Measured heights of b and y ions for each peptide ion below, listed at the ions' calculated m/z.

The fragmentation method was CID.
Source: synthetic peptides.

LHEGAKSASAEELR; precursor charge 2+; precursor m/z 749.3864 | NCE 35
251.1503:28(b2) 288.2030:21(y2) 362.1928:9(b7^2+) 380.1928:29(b3) 388.2009:1(y7^2+) 417.2456:8(y3) 437.2143:4(b4) 495.7644:2(y9^2+)
508.2514:33(b5) 531.2829:1(y10^2+) 541.2673:1(b11^2+) 546.2882:5(y4) 559.7936:4(y11^2+) 605.7886:2(b12^2+) 617.3253:8(y5) 624.3149:51(y12^2+)
636.3464:19(b6) 662.3306:2(b13^2+) 692.8444:76(y13^2+) 704.3574:23(y6) 723.3784:6(b7) 775.3945:29(y7) 794.4155:8(b8) 862.4265:100(y8)
881.4476:4(b9) 952.4847:4(b10) 990.5214:49(y9) 1061.5586:14(y10) 1081.5272:10(b11) 1118.5801:78(y11) 1210.5698:26(b12) 1247.6227:71(y12)
1323.6539:6(b13) 1384.6815:1(y13)

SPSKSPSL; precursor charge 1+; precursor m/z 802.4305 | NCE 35
272.1241:4(b3) 316.1867:7(y3) 400.2191:54(b4) 403.2187:9(y4) 487.2511:100(b5) 531.3137:16(y5) 584.3038:5(b6) 618.3457:18(y6)
671.3359:10(b7) 715.3985:3(y7)

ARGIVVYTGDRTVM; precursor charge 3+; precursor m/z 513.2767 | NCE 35
150.0583:2(y1) 228.1455:1(b2) 249.1267:2(y2) 249.1634:2(b5^2+) 285.1670:2(b3) 298.6976:2(b6^2+) 311.1549:1(y5^2+) 339.6656:1(y6^2+)
350.1744:1(y3) 380.2292:4(b7^2+) 390.1895:6(y7^2+) 398.2510:1(b4) 430.7531:8(b8^2+) 459.2638:2(b9^2+) 471.7211:4(y8^2+) 497.3195:7(b5)
506.2755:1(y4) 516.7773:1(b10^2+) 521.2553:1(y9^2+) 570.7896:1(y10^2+) 596.3879:10(b6) 621.3025:4(y5) 627.3315:1(y11^2+) 645.3517:8(b12^2+)
678.3239:9(y6) 694.8859:100(b13^2+) 759.4512:4(b7) 779.3716:4(y7) 860.4988:1(b8) 942.4349:1(y8) 1032.5472:1(b10)

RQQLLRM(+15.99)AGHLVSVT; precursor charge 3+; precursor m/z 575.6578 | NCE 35
207.1164:1(b3^2+) 219.1339:3(y2) 285.1670:1(b2) 306.1660:3(y3) 320.2005:1(b5^2+) 398.2510:1(b6^2+) 405.2344:3(y4) 413.2256:1(b3)
471.7687:2(b7^2+) 507.2873:6(b8^2+) 518.3184:5(y5) 526.3096:2(b4) 535.7980:45(b9^2+) 600.3319:1(y11^2+) 604.3275:41(b10^2+) 639.3937:3(b5)
655.3774:1(y6) 660.8695:24(b11^2+) 710.4037:100(b12^2+) 712.3988:3(y7) 720.9032:1(y13^2+) 753.9197:32(b13^2+) 784.9325:3(y14^2+) 795.4948:1(b6)
803.4539:23(b14^2+) 930.4713:1(y9) 942.5302:1(b7) 1013.5673:1(b8) 1086.5724:1(y10)

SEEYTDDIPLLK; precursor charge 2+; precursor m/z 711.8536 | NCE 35
217.0819:5(b2) 260.1969:4(y2) 346.1245:14(b3) 349.7260:1(y6^2+) 373.2809:2(y3) 407.2395:1(y7^2+) 457.7633:2(y8^2+) 470.3337:100(y4)
509.1878:12(b4) 539.2950:1(y9^2+) 583.4178:12(y5) 603.8163:13(y10^2+) 610.2355:8(b5) 668.3376:4(y11^2+) 698.4447:11(y6) 725.2625:3(b6)
813.4716:28(y7) 840.2894:7(b7) 914.5193:49(y8) 953.3735:53(b8) 1050.4263:2(b9) 1077.5826:33(y9) 1163.5103:4(b10) 1206.6252:16(y10)
1276.5944:13(b11)

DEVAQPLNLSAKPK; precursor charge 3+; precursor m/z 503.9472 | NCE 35
147.1128:1(y1) 222.1525:1(y4^2+) 244.1656:1(y2) 245.0768:21(b2) 265.6685:1(y5^2+) 322.2105:1(y6^2+) 344.1452:7(b3) 372.2605:1(y3)
379.2320:1(y7^2+) 415.1823:3(b4) 435.7740:1(y8^2+) 443.2976:2(y4) 484.3004:14(y9^2+) 530.3297:1(y5) 543.2409:1(b5) 548.3297:11(y10^2+)
583.8482:72(y11^2+) 633.3824:100(y12^2+) 633.8381:100(b12^2+) 640.2937:2(b6) 643.4138:1(y6) 682.3644:1(b13^2+) 697.9037:2(y13^2+) 753.3777:1(b7)
757.4567:1(y7) 867.4207:1(b8) 870.5407:1(y8) 967.5935:1(y9) 980.5048:1(b9) 1095.6521:1(y10) 1138.5739:1(b11)

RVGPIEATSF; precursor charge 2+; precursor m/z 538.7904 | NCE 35
166.0863:18(y1) 253.1183:53(y2) 256.1768:3(b2) 262.1712:1(b5^2+) 313.1983:2(b3) 326.6925:1(b6^2+) 354.1660:18(y3) 362.2110:5(b7^2+)
410.2510:1(b4) 412.7349:20(b8^2+) 425.2031:20(y4) 456.2509:36(b9^2+) 523.3351:26(b5) 554.2457:12(y5) 652.3777:32(b6) 667.3297:1(y6)
723.4148:47(b7) 764.3825:2(y7) 821.4039:5(y8) 824.4625:100(b8) 911.4945:65(b9) 920.4724:1(y9)